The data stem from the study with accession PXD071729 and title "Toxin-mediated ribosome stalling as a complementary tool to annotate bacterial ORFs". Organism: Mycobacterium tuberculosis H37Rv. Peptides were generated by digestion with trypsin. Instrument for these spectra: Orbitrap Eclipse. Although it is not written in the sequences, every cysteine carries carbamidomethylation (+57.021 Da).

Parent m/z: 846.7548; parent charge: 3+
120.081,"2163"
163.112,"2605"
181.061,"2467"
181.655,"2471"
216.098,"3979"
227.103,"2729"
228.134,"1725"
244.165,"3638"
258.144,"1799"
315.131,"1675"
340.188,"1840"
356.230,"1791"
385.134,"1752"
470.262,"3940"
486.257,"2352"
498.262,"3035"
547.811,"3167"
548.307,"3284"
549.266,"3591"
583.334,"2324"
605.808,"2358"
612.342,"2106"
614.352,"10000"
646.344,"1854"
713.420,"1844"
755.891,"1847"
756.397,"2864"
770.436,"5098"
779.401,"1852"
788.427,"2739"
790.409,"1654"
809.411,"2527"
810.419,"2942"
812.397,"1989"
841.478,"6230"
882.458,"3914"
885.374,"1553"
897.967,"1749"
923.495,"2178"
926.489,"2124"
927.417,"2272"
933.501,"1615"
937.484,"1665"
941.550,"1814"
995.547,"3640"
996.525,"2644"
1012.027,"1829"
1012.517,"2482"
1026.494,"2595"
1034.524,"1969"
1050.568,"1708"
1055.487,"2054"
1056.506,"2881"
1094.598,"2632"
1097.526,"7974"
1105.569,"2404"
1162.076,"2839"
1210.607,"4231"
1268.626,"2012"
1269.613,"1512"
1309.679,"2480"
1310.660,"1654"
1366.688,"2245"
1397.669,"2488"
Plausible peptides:
1. SQGNESAAVALLEW[Dioxidation]LQTTHPEPK (weak, 40%)
Measured neutral mass: 2537.243 Da
Fragment annotation:
120.081,"2163" ?
163.112,"2605" ?
181.061,"2467" ?
181.655,"2471" ?
216.098,"3979" b(2)
227.103,"2729" ?
228.134,"1725" ?
244.165,"3638" y(2)
258.144,"1799" ?
315.131,"1675" ?
340.188,"1840" ?
356.230,"1791" ?
385.134,"1752" ?
470.262,"3940" y(4)
486.257,"2352" ?
498.262,"3035" ?
547.811,"3167" ?
548.307,"3284" ?
549.266,"3591" ?
583.334,"2324" ?
605.808,"2358" ?
612.342,"2106" ?
614.352,"10000" ?
646.344,"1854" ?
713.420,"1844" ?
755.891,"1847" y(12)²⁺
756.397,"2864" y(12)²⁺ 13C
770.436,"5098" ?
779.401,"1852" ?
788.427,"2739" ?
790.409,"1654" ?
809.411,"2527" y(7)
810.419,"2942" ?
812.397,"1989" ?
841.478,"6230" ?
882.458,"3914" ?
885.374,"1553" ?
897.967,"1749" ?
923.495,"2178" ?
926.489,"2124" ?
927.417,"2272" ?
933.501,"1615" ?
937.484,"1665" y(8)
941.550,"1814" ?
995.547,"3640" ?
996.525,"2644" ?
1012.027,"1829" y(18)²⁺
1012.517,"2482" ?
1026.494,"2595" b(19)-NH3²⁺
1034.524,"1969" ?
1050.568,"1708" y(9)
1055.487,"2054" ?
1056.506,"2881" ?
1094.598,"2632" ?
1097.526,"7974" ?
1105.569,"2404" ?
1162.076,"2839" y(21)²⁺
1210.607,"4231" ?
1268.626,"2012" y(10)
1269.613,"1512" ?
1309.679,"2480" ?
1310.660,"1654" ?
1366.688,"2245" ?
1397.669,"2488" y(11)